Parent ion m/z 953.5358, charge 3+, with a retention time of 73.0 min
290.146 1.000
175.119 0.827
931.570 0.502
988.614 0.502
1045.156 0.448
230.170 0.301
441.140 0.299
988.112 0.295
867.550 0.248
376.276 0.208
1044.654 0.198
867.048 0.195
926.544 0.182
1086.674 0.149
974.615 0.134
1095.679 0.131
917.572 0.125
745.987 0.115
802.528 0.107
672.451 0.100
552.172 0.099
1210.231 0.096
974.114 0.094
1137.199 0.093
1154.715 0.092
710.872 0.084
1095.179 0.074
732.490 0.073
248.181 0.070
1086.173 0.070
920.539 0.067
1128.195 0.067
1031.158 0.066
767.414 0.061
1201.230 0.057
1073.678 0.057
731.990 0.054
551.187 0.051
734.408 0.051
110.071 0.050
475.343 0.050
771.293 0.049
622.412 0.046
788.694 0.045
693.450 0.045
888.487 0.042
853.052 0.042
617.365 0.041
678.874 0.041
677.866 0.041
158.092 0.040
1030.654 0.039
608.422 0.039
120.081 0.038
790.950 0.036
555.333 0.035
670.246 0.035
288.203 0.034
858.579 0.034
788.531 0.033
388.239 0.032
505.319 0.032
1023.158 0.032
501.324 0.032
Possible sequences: {"[+229.1629]-GTIK[+229.1629]K[+229.1629]QFLEELLTTQC[+47.9847]DR": "high"}
Formula: C116[13C]12H215N28[15N]3O39S
Cleavages seen: 15 of 17
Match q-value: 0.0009
Neutral mass: 2857.586 Da
Explained peaks: 120.081: imm. F, 158.092: y1-NH3, 175.119: y1, 230.170: cleaved tag, 290.146: y2, 388.239: b2, 441.140: y3, 501.324: b3, 551.187: y4-H2O, 552.172: y4-NH3, 608.422: b5(2+), 670.246: y5, 672.451: b6(2+), 745.987: b7(2+), 771.293: y6, 802.528: b8(2+), 858.579: b4, 867.048: b9(2+), 867.550: b9(2+) isotope, 931.570: b10(2+), 988.112: b11(2+), 988.614: b11(2+) isotope, 1044.654: b12(2+), 1045.156: b12(2+) isotope, 1086.173: b13-H2O(2+), 1086.674: b13-NH3(2+), 1095.179: b13(2+), 1095.679: b13(2+) isotope, 1137.199: b14-NH3(2+)

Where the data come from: The sample originates from Mus musculus. Conditions of this sample: strain: C57BL/6J; material: quadriceps muscle; extract: TiO2 phosphopeptide enrichment (acetyl-lysine flow-through); sex: male; mixed groups: young, aged, aged + Corylin, pooled reference. The proteins were cleaved with trypsin. The peptides were measured on Orbitrap Fusion Lumos.